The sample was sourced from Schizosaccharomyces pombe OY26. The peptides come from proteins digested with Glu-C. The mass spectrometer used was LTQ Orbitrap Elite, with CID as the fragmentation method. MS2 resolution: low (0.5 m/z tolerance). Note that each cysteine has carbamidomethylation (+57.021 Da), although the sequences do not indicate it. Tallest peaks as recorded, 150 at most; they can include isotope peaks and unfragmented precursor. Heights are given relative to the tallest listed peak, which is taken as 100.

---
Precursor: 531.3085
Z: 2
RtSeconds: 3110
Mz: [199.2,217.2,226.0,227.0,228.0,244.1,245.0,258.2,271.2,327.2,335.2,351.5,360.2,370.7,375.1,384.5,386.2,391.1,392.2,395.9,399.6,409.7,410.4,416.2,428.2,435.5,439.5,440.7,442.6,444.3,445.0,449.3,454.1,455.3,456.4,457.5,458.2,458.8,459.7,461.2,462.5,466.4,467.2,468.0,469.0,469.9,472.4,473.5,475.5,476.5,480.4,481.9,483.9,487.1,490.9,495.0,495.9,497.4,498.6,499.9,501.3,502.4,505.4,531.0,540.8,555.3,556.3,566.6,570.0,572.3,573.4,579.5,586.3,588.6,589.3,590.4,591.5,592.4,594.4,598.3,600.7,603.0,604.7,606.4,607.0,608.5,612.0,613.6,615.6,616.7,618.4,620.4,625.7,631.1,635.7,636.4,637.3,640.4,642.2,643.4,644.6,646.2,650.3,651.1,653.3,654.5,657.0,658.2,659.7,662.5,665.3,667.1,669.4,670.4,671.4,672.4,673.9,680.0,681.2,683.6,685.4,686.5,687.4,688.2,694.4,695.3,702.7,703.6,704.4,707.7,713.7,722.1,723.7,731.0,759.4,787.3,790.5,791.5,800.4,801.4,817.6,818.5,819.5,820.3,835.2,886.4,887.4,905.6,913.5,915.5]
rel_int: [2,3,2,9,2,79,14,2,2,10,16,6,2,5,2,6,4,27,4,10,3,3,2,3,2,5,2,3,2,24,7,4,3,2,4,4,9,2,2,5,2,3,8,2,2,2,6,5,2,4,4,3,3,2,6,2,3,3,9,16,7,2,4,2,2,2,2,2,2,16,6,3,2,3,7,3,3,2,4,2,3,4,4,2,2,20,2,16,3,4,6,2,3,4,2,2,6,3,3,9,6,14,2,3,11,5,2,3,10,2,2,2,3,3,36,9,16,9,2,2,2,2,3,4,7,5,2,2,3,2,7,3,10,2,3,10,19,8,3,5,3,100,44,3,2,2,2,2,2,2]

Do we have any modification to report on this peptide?
No.

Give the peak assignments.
[(391.1, "y(3)"), (618.4, "y(5)"), (818.5, "y(7)"), (572.3, "b(5)"), (671.4, "b(6)"), (555.3, "b(5)-17"), (653.3, "b(6)-18"), (643.4, "a(6)"), (790.5, "a(7)"), (227.0, "b(2)-17 or y(2)-17"), (244.1, "y(2) or b(2)"), (444.3, "b(4) or y(8)-18^2"), (392.2, "y(3) isotope"), (573.4, "b(5) isotope"), (654.5, "b(6)-18 isotope"), (672.4, "b(6) isotope"), (819.5, "y(7) isotope")]

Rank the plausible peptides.
RSSLKVFPQ
Confidence: 99%

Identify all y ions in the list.
y3, y5 and y7.

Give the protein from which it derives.
Probable 6-phosphogluconolactonase (SPCC16C4.10, O74455), residues 249 to 257.

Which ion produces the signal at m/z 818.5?
The peak at m/z 818.5 is assigned to y(7), which represents the last 7 residues (SLKVFPQ), charge 1+.